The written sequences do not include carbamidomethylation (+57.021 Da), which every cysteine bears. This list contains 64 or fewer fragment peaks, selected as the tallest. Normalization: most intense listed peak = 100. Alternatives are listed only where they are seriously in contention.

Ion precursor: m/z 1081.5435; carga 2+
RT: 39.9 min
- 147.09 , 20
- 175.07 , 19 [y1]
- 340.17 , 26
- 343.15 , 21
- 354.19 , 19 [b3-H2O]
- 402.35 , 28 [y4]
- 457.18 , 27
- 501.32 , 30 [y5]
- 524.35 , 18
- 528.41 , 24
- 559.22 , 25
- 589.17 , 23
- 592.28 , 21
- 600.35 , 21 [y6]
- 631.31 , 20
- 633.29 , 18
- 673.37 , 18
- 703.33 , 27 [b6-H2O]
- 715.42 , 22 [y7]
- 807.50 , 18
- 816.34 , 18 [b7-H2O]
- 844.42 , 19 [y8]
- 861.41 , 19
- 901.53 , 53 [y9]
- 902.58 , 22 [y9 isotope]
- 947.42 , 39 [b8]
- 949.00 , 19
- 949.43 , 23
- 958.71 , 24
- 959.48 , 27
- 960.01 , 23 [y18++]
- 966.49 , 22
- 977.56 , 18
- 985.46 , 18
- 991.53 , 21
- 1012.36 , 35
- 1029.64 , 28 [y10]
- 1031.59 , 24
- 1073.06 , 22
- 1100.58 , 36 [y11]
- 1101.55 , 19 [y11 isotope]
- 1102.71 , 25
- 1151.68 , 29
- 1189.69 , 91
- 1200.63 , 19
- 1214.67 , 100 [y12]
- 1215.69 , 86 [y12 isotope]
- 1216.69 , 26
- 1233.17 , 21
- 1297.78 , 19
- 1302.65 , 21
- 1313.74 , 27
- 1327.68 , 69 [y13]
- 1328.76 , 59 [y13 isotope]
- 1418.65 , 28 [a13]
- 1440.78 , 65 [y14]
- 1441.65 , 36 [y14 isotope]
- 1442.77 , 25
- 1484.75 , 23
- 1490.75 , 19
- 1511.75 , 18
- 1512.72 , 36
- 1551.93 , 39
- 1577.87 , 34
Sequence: EIEGEYLINAQGEDVVAGVR as its M+1 isotope 0.90; else ELDVQSGMISACAVITGSPVK 0.05
Backbone bonds with an ion: 13 of 19; Precursor neutral mass: 2161.072 Da (M+1 peak); Order taken from the database: E1-I2, E3-Y6, A17-V19

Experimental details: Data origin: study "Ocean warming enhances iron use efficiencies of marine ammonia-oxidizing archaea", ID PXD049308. Organism: Nitrosopumilus maritimus SCM1. Sample conditions: strain: SCM1; material: whole cells; medium: trace metal clean medium with 1 mM ammonia. The peptides result from digestion with trypsin. The instrument used was Orbitrap Fusion. Fragments were measured at unit resolution, so match them within 0.5 m/z.